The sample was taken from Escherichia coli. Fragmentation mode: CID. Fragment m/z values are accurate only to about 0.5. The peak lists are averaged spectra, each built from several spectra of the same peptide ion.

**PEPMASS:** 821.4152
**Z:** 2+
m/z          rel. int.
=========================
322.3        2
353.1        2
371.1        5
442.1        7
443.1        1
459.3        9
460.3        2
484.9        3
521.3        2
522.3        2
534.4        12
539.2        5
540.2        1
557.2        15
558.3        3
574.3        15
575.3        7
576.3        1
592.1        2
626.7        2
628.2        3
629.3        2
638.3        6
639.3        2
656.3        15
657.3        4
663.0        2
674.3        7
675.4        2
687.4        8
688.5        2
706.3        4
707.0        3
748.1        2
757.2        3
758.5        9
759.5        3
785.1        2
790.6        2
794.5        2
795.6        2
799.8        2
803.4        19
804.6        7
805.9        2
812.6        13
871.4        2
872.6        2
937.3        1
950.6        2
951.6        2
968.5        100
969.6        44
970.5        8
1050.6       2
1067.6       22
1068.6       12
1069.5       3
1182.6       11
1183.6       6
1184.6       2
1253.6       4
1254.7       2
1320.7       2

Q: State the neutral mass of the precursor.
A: Result 1640.816 Da; calc: (m/z − 1.00728) × 2.

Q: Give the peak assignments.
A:
ion	m/z
y2 +FR	322.3
y3 +H	459.3
y4 +D	574.3
y5 +I	687.4
y6 +A	758.5
y8 +PL	968.5
y8^2	484.9
y9 +V	1067.6
y9^2	534.4
y10 +D	1182.6
y11 +A	1253.6
y12^2 +A	663.0
y13^2 +S	706.3
b6	575.3
b7 +V	674.3
b11	1068.6
b12 +D	1183.6
b13 +H	1320.7
y8-H2O	950.6
b4-H2O	371.1
b6-H2O	557.2
b7-H2O	656.3
precursor-H2O^2	812.6
b6-H2O M+1	558.3
b6 M+1	576.3
b7 M+1	675.4
y5 M+1	688.5
y6 M+1	759.5
y8 M+1	969.6
b11 M+1	1069.5
b12 M+1	1184.6
y11 M+1	1254.7

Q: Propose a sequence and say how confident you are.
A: ETSAADVPLAIDHFR
Estimated confidence: 0.99
Close rivals: none

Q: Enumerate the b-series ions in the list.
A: b6, b7, b11, b12 and b13.

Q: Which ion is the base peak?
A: Peak at m/z 968.5, assigned y8: the last 8 residues (PLAIDHFR), charge 1+.

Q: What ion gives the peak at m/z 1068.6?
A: m/z: 1068.6 | Ion: b11 | Description: the first 11 residues (ETSAADVPLAI), charge 1+

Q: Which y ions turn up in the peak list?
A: y2, y3, y4, y5, y6, y8, y9, y10, y11, y12 and y13.